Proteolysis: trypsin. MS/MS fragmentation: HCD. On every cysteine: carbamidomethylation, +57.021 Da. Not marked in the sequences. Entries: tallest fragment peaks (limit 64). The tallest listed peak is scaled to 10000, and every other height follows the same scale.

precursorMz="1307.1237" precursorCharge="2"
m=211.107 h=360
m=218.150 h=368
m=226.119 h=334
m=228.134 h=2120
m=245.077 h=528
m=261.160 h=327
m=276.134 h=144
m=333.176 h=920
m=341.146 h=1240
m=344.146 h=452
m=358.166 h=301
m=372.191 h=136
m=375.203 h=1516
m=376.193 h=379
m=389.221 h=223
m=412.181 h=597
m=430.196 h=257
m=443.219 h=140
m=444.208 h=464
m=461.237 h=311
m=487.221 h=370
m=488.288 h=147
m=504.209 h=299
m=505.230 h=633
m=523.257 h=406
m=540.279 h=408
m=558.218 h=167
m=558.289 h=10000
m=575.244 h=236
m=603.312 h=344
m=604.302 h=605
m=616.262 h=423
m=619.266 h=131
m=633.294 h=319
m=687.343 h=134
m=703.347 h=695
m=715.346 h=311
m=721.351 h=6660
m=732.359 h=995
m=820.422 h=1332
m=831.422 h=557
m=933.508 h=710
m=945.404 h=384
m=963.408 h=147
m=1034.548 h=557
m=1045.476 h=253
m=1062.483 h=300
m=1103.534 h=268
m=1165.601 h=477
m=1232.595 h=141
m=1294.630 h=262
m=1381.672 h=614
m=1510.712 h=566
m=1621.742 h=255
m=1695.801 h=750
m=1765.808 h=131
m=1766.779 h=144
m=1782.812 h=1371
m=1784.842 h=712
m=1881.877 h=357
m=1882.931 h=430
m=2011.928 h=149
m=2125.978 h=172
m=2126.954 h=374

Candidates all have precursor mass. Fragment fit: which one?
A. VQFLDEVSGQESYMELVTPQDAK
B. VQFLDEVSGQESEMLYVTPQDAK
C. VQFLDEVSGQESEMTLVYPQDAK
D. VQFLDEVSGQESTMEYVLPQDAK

VQFLDEVSGQESEMTLVYPQDAK, labeled C.

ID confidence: 99%
Peak labels: 218.15 (y2) | 333.18 (y3) | 461.24 (y4) | 558.29 (y5) | 721.35 (y6) | 820.42 (y7) | 933.51 (y8) | 1034.55 (y9) | 1165.60 (y10) | 1294.63 (y11) | 1381.67 (y12) | 1510.71 (y13) | 1695.80 (y15) | 1782.81 (y16) | 1881.88 (y17) | 2125.98 (y19) | 228.13 (b2) | 375.20 (b3) | 488.29 (b4) | 603.31 (b5) | 732.36 (b6) | 831.42 (b7) | 1103.53 (b10) | 1232.60 (b11) | 443.22 (y4-H2O) | 444.21 (y4-NH3) | 540.28 (y5-H2O) | 703.35 (y6-H2O) | 1621.74 (y14-NH3) | 1765.81 (y16-NH3) | 211.11 (b2-NH3) | 226.12 (internal-PQ) | 245.08 (internal-DE) | 261.16 (internal-FL) | 276.13 (internal-QF) | 341.15 (internal-PQD) | 344.15 (internal-DEV) | 372.19 (internal-VSGQ) | 389.22 (internal-QFL) | 412.18 (internal-PQDA) | 504.21 (internal-YPQD) | 505.23 (internal-FLDE)